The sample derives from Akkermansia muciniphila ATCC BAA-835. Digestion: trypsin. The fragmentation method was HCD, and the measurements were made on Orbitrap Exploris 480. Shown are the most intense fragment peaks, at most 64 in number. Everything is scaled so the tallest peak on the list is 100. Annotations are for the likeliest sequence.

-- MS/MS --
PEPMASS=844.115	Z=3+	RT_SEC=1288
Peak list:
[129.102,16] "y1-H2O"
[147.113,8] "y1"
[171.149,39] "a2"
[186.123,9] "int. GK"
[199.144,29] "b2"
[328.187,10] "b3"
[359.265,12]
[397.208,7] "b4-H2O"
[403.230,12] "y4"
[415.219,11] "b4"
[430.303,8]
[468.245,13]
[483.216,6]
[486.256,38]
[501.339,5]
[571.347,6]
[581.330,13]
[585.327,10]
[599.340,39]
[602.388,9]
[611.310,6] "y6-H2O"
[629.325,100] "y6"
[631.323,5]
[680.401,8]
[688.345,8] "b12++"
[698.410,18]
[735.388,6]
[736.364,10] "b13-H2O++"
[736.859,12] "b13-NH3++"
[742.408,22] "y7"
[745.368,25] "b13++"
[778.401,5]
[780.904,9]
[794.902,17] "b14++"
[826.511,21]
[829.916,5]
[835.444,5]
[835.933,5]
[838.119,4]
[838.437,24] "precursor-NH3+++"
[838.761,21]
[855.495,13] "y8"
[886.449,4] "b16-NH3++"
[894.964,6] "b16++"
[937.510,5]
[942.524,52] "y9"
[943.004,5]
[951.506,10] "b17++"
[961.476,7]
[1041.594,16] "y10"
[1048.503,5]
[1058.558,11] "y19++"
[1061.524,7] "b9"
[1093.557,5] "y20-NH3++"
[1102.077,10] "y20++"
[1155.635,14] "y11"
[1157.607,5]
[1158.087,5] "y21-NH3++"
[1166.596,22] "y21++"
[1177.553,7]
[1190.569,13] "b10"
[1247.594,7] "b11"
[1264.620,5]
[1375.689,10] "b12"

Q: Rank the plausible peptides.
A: VVESPYRTEEGKNVSLIPEGAQK
Match confidence: 99%